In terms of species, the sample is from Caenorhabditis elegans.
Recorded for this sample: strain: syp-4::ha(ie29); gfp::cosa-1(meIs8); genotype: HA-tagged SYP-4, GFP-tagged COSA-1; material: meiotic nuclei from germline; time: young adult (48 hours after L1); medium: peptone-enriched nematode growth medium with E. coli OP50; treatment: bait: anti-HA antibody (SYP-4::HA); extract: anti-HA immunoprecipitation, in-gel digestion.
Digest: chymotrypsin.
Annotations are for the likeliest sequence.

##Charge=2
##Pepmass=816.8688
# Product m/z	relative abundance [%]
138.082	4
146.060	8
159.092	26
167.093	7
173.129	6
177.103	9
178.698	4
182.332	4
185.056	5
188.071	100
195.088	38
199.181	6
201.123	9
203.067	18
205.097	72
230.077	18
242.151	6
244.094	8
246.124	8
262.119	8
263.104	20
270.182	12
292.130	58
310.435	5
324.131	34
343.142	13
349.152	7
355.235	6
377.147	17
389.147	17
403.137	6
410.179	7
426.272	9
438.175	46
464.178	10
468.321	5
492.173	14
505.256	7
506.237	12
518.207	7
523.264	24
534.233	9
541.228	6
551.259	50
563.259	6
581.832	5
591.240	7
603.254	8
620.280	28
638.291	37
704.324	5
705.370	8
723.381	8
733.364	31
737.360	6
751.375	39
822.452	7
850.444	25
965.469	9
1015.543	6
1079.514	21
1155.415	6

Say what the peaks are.
y1 at 205.10 | y2 at 292.13 | b5 at 551.26 | b4 at 438.18 | b7 at 751.38 | b2 at 195.09 | b6 at 638.29 | b3 at 324.13 | b7-H2O at 733.36 | b6-H2O at 620.28 | Imm-W at 159.09 | b8 at 850.44 | a5 at 523.26 | b11 at 1079.51 | int(FD) at 263.10 | int(DGG) at 230.08 | int(DS) at 203.07 | int(DGGF) at 377.15 | y3-H2O at 389.15 | b9 at 965.47 | b5-NH3 at 534.23 | int(IS) at 201.12 | int(GGF) at 262.12 | int(EN) at 244.09 | a7 at 723.38 | a4 at 410.18 | a2 at 167.09 | a8 at 822.45 | int(IS-CO) at 173.13 | int(DS-H2O) at 185.06

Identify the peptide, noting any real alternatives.
GHENISLVDGGFDSW
Estimated probability: 99%
Alternatives: none close